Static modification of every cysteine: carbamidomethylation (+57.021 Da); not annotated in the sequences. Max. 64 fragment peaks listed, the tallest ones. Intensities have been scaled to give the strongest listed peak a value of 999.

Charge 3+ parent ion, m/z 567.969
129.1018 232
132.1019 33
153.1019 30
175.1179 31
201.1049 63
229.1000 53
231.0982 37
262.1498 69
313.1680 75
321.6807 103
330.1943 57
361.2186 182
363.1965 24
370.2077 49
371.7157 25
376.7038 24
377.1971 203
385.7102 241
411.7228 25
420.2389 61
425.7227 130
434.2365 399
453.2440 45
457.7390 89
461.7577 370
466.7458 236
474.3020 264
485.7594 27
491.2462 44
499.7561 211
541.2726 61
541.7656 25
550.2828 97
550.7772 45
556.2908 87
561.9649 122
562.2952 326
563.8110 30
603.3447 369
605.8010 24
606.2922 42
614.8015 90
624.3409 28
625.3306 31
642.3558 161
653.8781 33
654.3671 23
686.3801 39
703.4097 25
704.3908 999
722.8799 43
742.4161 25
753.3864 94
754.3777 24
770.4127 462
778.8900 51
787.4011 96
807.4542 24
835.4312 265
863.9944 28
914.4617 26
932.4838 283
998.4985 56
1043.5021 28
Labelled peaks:
| m/z | ion |
|---|---|
| 175.1179 | y1 |
| 262.1498 | y2 |
| 361.2186 | y3 |
| 474.3020 | y4 |
| 603.3447 | y5 |
| 704.3908 | y6 |
| 835.4312 | y7 |
| 932.4838 | y8 |
| 466.7458 | y8++ |
| 722.8799 | y12++ |
| 787.4011 | y13++ |
| 642.3558 | b5 |
| 321.6807 | b5++ |
| 770.4127 | b6 |
| 385.7102 | b6++ |
| 434.2365 | b7++ |
| 998.4985 | b8 |
| 499.7561 | b8++ |
| 550.2828 | b9++ |
| 614.8015 | b10++ |
| 686.3801 | y6-H2O |
| 457.7390 | y8-H2O++ |
| 778.8900 | y13-NH3++ |
| 624.3409 | b5-H2O |
| 625.3306 | b5-NH3 |
| 313.1680 | b5-NH3++ |
| 753.3864 | b6-NH3 |
| 376.7038 | b6-H2O++ |
| 377.1971 | b6-NH3++ |
| 425.7227 | b7-NH3++ |
| 491.2462 | b8-NH3++ |
| 541.2726 | b9-H2O++ |
| 541.7656 | b9-NH3++ |
| 605.8010 | b10-H2O++ |
| 606.2922 | b10-NH3++ |
| 742.4161 | a6 |
| 561.9649 | precursor-H2O+++ |
| 562.2952 | precursor-NH3+++ |
| 201.1049 | internal PM-CO |
| 229.1000 | internal PM |
| 231.0982 | internal TE |
Best match: KERLDQPMTEIVSR
Assignment confidence: almost certain, 99%
Other contenders: none close
Calculated monoisotopic mass: 1700.8880 Da
Bonds covered: 11 of 13
Source protein: Ubiquitin-like modifier-activating enzyme 1 (UBA1, P22314)
Order taken from the database: R3-D5

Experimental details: Organism(s): Homo sapiens. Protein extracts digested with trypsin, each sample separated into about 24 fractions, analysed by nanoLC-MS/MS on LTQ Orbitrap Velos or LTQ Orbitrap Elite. Precursors were fragmented using HCD.